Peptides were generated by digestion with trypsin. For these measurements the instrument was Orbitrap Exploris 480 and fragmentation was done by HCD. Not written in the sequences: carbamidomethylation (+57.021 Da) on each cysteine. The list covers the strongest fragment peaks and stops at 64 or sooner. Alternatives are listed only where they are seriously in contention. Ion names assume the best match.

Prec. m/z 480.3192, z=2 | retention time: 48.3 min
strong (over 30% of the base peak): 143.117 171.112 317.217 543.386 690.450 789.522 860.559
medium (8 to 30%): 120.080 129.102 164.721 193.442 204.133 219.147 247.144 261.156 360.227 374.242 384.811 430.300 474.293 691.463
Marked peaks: y2 +GK at 204.133, y3 +L at 317.217, y4 +I at 430.300, y5 +L at 543.386, y6 +F at 690.450, y7 +V at 789.522, y8 +A at 860.559, b2 +VA at 171.112, y1-H2O at 129.102, a2 at 143.117, internal VF-CO at 219.147, internal VF at 247.144, internal VFL at 360.227, internal FLI at 374.242, imm. F at 120.080
Ranking:
1. VAVFLILGK (high)
Chemical formula: C48H82N10O10
Bond coverage: 7 of 8
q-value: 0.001
Residues whose order the peaks leave open: G8-K9